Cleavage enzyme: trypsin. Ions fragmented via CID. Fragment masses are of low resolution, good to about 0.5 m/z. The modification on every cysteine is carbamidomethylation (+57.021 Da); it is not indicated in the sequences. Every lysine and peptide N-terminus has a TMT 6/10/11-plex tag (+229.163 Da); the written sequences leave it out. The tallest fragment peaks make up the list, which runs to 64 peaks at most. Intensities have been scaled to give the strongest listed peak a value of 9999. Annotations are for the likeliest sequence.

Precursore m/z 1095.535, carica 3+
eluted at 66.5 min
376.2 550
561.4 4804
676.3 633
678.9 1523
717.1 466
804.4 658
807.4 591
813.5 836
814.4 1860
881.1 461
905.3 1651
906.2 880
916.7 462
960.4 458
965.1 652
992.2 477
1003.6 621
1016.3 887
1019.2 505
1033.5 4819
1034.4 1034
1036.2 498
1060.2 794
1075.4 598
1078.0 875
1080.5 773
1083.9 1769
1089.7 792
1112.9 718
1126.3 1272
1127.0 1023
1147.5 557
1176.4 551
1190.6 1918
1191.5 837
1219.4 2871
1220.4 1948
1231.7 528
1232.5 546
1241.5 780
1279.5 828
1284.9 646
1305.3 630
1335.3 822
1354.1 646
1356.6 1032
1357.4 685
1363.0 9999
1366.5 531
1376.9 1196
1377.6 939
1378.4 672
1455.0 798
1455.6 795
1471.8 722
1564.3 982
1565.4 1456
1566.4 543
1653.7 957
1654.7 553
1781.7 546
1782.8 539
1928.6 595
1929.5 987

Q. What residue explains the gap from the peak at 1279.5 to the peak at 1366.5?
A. A residue mass of 87.0, that of serine (S), matches the observed gap of 87.0.

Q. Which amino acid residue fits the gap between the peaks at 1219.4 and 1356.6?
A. The distance between the peaks is 137.2, which fits the residue mass of histidine (H), 137.1.

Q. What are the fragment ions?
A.
ion	m/z
y1	376.2
y3	561.4
y4	676.3
y9(2+)	678.9
b5	717.1
y5	804.4
y12(2+)	881.1
y6	905.3
y6 iso1	906.2
y13(2+)	916.7
b17(2+)	965.1
y15(2+)	1003.6
y7 or b18(2+)	1033.5
y16(2+)	1060.2
precursor-H2O(3+)	1089.7
b19(2+)	1126.3
b20(2+)	1190.6
y8	1219.4
y8 iso1	1220.4
b11	1279.5
y21(2+)	1284.9
b22(2+)	1305.3
y22(2+)	1335.3
y9	1356.6
y9 iso1	1357.4
b23(2+)	1363.0
b12	1366.5
b25(2+)	1455.0
y25(2+)	1471.8
b15	1653.7
b15 iso1	1654.7
b16	1781.7
b16 iso1	1782.8

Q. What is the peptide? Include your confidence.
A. LGSETGSMSSISSAEQFHWQTQDGQK, 99%

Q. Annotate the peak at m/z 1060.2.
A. m/z 1060.2 is y16(2+): the last 16 residues (ISSAEQFHWQTQDGQK), charge 2+.

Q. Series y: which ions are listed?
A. y1, y3, y4, y5, y6, y8, y9, y12, y13, y15, y16, y21, y22 and y25.